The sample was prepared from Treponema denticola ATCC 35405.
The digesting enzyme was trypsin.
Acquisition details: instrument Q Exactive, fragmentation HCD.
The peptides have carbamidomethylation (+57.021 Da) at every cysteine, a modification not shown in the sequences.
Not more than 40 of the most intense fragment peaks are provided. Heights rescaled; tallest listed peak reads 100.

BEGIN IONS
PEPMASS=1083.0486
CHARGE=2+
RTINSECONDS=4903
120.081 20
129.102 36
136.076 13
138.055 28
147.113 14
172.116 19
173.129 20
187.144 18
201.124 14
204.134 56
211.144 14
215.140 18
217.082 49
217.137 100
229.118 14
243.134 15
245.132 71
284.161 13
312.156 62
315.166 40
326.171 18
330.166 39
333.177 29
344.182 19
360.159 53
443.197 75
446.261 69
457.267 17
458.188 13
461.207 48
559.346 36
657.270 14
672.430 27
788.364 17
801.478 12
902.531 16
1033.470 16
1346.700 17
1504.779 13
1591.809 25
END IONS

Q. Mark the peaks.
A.
- y1, 147.113
- y2, 204.134
- y3, 333.177
- y4, 446.261
- y5, 559.346
- y6, 672.430
- y7, 801.478
- y12, 1346.700
- y14, 1504.779
- y15, 1591.809
- b2, 245.132
- b3, 360.159
- b4, 461.207
- y1-H2O, 129.102
- y3-H2O, 315.166
- b4-H2O, 443.197
- a2, 217.137
- internal IS-CO, 173.129
- internal TI-CO, 187.144
- internal IS, 201.124
- internal TI, 215.140
- internal DT, 217.082
- internal LD, 229.118
- internal EI, 243.134
- internal LDT-H2O, 312.156
- internal EIT-H2O, 326.171
- internal LDT, 330.166
- internal EIT, 344.182
- internal ITEL, 457.267

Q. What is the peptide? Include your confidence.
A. MLDTISSASDEITELILEGK
Chance of being right: 99%

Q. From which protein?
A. Elongation factor G 1 (fusA1, Q73R08), residues 210 to 229.